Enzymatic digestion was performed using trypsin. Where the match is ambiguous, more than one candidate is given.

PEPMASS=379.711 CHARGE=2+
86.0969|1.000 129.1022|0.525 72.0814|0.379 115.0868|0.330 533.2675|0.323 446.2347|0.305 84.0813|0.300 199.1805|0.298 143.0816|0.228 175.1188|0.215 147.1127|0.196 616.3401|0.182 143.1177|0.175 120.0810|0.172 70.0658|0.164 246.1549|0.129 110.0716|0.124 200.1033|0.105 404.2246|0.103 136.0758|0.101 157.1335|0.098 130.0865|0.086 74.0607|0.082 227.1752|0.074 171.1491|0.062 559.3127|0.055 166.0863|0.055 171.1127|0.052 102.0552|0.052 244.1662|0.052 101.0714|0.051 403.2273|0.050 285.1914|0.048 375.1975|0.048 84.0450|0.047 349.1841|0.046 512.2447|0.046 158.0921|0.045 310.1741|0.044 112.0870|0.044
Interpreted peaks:
* 175.1188 = y1
* 246.1549 = y2
* 375.1975 = y3
* 446.2347 = y4
* 559.3127 = y5
* 616.3401 = y6
* 143.0816 = b2
* 200.1033 = b3
* 158.0921 = y1-NH3
* 115.0868 = a2
* 143.1177 = internal GI-CO
* 171.1127 = internal GI
* 84.0450 = imm E-H2O
* 86.0969 = imm L/I
* 102.0552 = imm E
* 112.0870 = imm R-NH3
Possible sequences:
  AAGIAEAR - firm
Modified residues: none | Formula: C31H55N11O11 | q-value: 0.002 | Measured neutral mass: 757.407 Da